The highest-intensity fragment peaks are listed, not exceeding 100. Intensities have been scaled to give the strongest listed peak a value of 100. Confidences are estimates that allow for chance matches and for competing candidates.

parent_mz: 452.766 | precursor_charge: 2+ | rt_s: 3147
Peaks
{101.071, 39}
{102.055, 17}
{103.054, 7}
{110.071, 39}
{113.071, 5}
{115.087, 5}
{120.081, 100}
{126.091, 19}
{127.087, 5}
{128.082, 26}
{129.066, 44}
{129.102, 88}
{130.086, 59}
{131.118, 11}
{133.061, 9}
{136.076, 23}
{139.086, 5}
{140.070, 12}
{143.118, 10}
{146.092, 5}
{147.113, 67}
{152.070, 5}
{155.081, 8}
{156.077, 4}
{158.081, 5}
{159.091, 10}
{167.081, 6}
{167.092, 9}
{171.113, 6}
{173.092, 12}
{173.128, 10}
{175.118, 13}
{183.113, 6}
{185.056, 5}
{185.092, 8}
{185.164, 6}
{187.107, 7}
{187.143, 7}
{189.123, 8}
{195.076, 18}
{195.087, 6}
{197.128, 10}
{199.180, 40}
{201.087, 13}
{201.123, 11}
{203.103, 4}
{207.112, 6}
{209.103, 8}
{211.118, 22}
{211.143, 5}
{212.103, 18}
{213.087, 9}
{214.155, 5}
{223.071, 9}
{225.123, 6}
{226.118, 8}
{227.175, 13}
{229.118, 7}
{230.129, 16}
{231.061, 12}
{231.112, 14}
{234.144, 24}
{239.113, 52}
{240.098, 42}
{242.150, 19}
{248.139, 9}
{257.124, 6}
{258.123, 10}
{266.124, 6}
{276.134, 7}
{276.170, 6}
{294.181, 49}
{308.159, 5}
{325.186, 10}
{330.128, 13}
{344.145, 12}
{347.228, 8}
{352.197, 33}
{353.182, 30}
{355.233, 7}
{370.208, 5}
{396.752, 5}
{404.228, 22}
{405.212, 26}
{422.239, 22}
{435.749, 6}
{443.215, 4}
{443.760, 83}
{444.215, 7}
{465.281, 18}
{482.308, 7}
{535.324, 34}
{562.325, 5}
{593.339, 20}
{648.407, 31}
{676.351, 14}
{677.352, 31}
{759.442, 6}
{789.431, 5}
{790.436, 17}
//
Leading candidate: QQLLQFK - confident, 99%
PTMs: none | Formula: C42H69N11O11 | Bonds covered: 5 of 6 | From protein: Bm4088 (Bm4088, A0A0H5S167) | Protein positions: 307-313 | Neutral mass: 903.517 Da | Order not fixed by the main ion series: none
Fragment annotation:
147.113 y1
294.181 y2
422.239 y3
535.324 y4
648.407 y5
257.124 b2
370.208 b3
129.102 y1-H2O
130.086 y1-NH3
276.170 y2-H2O
404.228 y3-H2O
405.212 y3-NH3
759.442 y6-NH3
239.113 b2-H2O
240.098 b2-NH3
352.197 b3-H2O
353.182 b3-NH3
465.281 b4-H2O
593.339 b5-H2O
101.071 a1
443.760 prec-H2O^2
199.180 internal-LL-CO
214.155 internal-QL-CO
227.175 internal-LL
242.150 internal-QL
248.139 internal-QF-CO
276.134 internal-QF
355.233 internal-QLL
120.081 imm F

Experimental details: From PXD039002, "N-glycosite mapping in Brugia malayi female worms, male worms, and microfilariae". Species of origin: Brugia malayi. For digestion, trypsin was used. MS/MS on Q Exactive, fragmentation by HCD.